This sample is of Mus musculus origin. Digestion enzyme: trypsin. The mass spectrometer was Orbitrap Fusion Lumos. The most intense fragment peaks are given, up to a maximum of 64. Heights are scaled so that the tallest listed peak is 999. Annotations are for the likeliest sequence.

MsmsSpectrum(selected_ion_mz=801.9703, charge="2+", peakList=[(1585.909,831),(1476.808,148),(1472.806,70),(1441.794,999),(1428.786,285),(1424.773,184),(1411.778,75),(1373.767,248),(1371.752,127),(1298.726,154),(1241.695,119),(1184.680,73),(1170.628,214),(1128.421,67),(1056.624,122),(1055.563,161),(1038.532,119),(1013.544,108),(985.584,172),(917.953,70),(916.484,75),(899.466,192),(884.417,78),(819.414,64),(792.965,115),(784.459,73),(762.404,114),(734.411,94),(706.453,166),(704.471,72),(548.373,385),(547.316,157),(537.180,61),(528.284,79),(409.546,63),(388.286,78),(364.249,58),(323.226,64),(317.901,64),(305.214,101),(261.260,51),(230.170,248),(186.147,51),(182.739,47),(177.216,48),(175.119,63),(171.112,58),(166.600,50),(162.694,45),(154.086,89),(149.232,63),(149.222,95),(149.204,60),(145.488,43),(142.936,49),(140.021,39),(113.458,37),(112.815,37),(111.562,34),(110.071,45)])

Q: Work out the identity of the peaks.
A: 548.373 y2 +PK(tmtpro), 704.471 y3 +R, 985.584 y6 +GSH, 1056.624 y7 +A, 1184.680 y8 +Q, 1241.695 y9 +G, 547.316 b3 +(tmtpro)-GGQ, 762.404 b6 +AGS, 899.466 b7 +H, 1055.563 b8 +R, 528.284 b8^2+, 1038.532 b8-NH3, 734.411 a6, 792.965 prec-H2O^2+, 110.071 Imm-H, 305.214 cleaved tag

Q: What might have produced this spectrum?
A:
#1 (tmtpro)-GGQAGSHRPK(tmtpro), 0.99

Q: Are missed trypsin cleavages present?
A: Count: 0.

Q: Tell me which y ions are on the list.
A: y2, y3, y6, y7, y8 and y9.

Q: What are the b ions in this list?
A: b3, b6, b7 and b8.

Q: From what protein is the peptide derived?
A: Protein SCO1 homolog, mitochondrial (Sco1, Q5SUC9), residues 63 to 72.